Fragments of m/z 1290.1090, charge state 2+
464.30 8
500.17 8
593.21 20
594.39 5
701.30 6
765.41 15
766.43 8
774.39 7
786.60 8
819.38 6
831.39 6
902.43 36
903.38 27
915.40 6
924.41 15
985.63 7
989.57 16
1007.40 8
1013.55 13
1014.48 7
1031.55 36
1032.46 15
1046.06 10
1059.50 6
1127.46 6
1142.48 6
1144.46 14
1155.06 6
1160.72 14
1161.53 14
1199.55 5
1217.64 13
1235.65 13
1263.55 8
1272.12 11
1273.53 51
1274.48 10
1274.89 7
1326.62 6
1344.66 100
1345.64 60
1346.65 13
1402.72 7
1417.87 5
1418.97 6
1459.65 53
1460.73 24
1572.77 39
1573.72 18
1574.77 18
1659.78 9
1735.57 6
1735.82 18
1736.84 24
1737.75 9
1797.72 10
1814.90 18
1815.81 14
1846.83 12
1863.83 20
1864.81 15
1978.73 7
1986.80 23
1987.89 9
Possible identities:
1. GTILSEDQYLDALEEHGDEFVAK - 99%
Modifications: none | Monoisotopic mass: 2578.2075 Da | Mass error: -1.6 ppm | Cleavages seen: 12 of 22 | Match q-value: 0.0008 | Precursor neutral mass: 2578.203 Da | Residues whose order the peaks leave open: G1-D7, G17-D18, F20-K23
Peak identities:
  464.30 y4+
  593.21 y5+
  594.39 y5+ iso1
  765.41 y7+
  766.43 y7+ iso1
  902.43 y8+
  903.38 y8+ iso1
  989.57 b9-H2O+
  1007.40 b9+
  1013.55 y9-H2O+
  1031.55 y9+
  1032.46 y9+ iso1
  1142.48 y10-H2O+
  1160.72 y10+
  1217.64 b11-H2O+
  1235.65 b11+
  1273.53 y11+
  1274.48 y11+ iso1
  1326.62 y12-H2O+
  1344.66 y12+
  1345.64 y12+ iso1
  1402.72 b13-NH3+
  1459.65 y13+
  1460.73 y13+ iso1
  1572.77 y14+
  1573.72 y14+ iso1
  1659.78 b15-H2O+
  1735.82 y15+
  1814.90 b16+
  1815.81 b16+ iso1
  1846.83 y16-NH3+
  1863.83 y16+
  1864.81 y16+ iso1
  1986.80 b18+
  1987.89 b18+ iso1

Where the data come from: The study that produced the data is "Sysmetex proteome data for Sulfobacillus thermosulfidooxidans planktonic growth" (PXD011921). Sample details: organism: Sulfobacillus thermosulfidooxidans; strain: DSM 9293; genome: GCF_900176145.1; material: planktonic cells. The sample was digested using trypsin. Run on LTQ Orbitrap Elite. MS2 resolution: low (0.5 m/z tolerance).